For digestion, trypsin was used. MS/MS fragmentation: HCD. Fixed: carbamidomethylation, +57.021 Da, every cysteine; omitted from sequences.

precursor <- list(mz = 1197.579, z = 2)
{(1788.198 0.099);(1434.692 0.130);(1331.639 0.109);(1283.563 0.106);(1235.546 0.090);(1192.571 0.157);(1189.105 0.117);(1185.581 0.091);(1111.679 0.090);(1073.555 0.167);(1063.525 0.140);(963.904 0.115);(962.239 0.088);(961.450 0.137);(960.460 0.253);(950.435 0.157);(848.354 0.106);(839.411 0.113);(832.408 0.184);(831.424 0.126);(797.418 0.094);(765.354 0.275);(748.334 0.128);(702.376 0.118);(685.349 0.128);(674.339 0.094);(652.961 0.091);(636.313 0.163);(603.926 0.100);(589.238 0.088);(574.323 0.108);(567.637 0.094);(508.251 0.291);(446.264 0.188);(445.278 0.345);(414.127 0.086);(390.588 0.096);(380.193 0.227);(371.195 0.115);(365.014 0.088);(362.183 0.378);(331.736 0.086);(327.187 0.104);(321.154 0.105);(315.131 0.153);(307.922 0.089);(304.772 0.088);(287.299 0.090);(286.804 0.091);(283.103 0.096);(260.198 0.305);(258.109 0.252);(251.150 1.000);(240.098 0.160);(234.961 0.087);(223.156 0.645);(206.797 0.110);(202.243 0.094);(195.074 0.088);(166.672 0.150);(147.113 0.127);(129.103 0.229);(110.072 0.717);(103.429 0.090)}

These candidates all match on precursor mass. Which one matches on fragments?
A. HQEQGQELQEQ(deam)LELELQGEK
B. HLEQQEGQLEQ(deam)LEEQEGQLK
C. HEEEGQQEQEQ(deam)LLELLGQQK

Answer B: HLEQQEGQLEQ(deam)LEEQEGQLK.

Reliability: very high
Matched peaks: y1 = 147.113; y2 = 260.198; y4 = 445.278; y5 = 574.323; y6 = 702.376; y7 = 831.424; y8 = 960.460; y9 = 1073.555; y11 = 1331.639; b2 = 251.150; b3 = 380.193; b4 = 508.251; b5 = 636.313; b6 = 765.354; b8 = 950.435; b9 = 1063.525; b10 = 1192.571; b12 = 1434.692; y1-H2O = 129.103; y6-NH3 = 685.349; y10-NH3 = 1185.581; b3-H2O = 362.183; b6-NH3 = 748.334; a2 = 223.156; int. EQ-H2O = 240.098; int. EQ = 258.109; int. QEG = 315.131; int. LEQ = 371.195; immonium H = 110.072